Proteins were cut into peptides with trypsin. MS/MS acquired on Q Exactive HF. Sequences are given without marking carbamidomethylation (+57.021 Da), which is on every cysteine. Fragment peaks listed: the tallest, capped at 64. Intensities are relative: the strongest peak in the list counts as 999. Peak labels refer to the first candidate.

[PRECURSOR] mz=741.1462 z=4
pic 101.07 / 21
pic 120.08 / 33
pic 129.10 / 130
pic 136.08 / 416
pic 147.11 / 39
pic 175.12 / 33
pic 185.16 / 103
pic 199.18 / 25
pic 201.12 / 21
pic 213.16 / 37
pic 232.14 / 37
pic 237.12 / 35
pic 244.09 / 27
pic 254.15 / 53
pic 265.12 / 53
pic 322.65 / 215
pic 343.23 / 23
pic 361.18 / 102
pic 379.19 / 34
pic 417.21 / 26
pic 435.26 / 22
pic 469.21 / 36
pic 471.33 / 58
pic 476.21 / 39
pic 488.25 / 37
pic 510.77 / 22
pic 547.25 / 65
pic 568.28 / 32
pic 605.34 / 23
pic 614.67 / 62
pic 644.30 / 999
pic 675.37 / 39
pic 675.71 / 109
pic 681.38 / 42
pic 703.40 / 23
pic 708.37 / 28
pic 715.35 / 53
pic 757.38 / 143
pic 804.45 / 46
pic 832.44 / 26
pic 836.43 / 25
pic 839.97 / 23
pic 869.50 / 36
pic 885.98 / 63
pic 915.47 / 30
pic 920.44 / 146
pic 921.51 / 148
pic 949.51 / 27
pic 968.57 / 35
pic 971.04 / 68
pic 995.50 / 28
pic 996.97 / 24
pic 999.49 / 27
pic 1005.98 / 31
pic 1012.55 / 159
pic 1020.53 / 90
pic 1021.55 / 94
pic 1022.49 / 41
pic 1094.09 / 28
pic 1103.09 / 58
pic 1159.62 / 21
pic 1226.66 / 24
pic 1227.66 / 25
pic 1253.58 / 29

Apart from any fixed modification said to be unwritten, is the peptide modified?
Modifications to report: none.

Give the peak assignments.
imm Y = 136.08, y1 = 175.12, int(VT) = 201.12, y2 = 232.14, int(TY-CO) = 237.12, int(PGV) = 254.15, int(TY) = 265.12, y6^2 = 322.65, b3 = 343.23, y3 = 361.18, y7^2 = 379.19, int(PGVY) = 417.21, b8^2 = 435.26, b4 = 471.33, y4 = 476.21, int(PGVYA) = 488.25, y5 = 547.25, b17^3 = 614.67, y6 = 644.30, b19^3 = 681.38, y7 = 757.38, b15^2 = 804.45, b8 = 869.50, b16^2 = 885.98, y8 = 920.44, b9 = 968.57, b18^2 = 971.04, b19-H2O^2 = 1012.55, b20-H2O^2 = 1094.09, b20^2 = 1103.09, b21^2 = 1159.62, b11 = 1226.66, b11+i = 1227.66

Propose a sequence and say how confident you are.
KTIKPDSVVEEKPGVYAVTYLPADEGR [99%]

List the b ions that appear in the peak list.
b3, b4, b8, b9, b11, b15, b16, b17, b18, b19, b20 and b21.

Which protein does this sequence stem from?
Filamin-A-like (LOC116305872, A0A6P8IWE9, Actinia tenebrosa), residues 1272 to 1298.